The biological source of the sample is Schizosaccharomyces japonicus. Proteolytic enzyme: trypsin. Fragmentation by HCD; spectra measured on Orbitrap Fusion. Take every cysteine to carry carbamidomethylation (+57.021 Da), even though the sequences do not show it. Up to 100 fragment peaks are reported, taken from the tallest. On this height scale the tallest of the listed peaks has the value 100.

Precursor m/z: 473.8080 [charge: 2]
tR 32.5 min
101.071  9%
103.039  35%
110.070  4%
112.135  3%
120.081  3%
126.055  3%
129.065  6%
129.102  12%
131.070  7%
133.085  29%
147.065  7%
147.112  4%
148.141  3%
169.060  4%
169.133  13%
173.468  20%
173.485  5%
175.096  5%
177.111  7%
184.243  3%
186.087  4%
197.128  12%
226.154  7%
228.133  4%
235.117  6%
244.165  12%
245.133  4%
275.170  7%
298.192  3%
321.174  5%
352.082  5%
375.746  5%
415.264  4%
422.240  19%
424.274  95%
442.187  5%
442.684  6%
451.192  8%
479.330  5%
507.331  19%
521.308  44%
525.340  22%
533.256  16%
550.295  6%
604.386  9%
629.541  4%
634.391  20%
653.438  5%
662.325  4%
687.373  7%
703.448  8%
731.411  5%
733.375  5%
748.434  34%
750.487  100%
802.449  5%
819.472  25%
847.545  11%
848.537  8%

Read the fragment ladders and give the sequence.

The precursor at m/z 473.8080 with charge 2+ has a neutral mass of 945.601 Da.

y ions read from the C-terminal end; the starting point is water plus a proton (19.018):
y1 147.112: +128.094 = K
y2 244.165: +97.053 = P
y 525.340: +281.175 = an open gap
y 653.438: +128.098 = K
y 750.487: +97.049 = P
y 847.545: +97.058 = P
Remainder from the last y ion to MH+: 99.06 = V

b series from the N-terminal end, starting value H+ (1.007):
b2 197.128: +196.121 = a gap that could be P + V
b 703.448: +506.320 = an open gap
Subtracting water and the last b ion from MH+: 225.15 = a gap that could be K + P

These steps get as far as VPPK[281.175]PK, leaving the gaps open.

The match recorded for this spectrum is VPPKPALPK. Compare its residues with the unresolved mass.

- PAL: calculated 281.174, observed 281.175
Its calculated mass is 945.601 Da, and the precursor gives 945.601.

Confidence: secure
Peak identities: {"y1-H2O": 129.102, "y1": 147.112, "a2": 169.133, "b2": 197.128, "y2-H2O": 226.154, "y2": 244.165, "y7++": 375.746, "y8++": 424.274, "int(PKPAL)": 507.331, "y5": 525.340, "int(PPKPAL)": 604.386, "y6": 653.438, "b7": 703.448, "y7": 750.487, "y8": 847.545}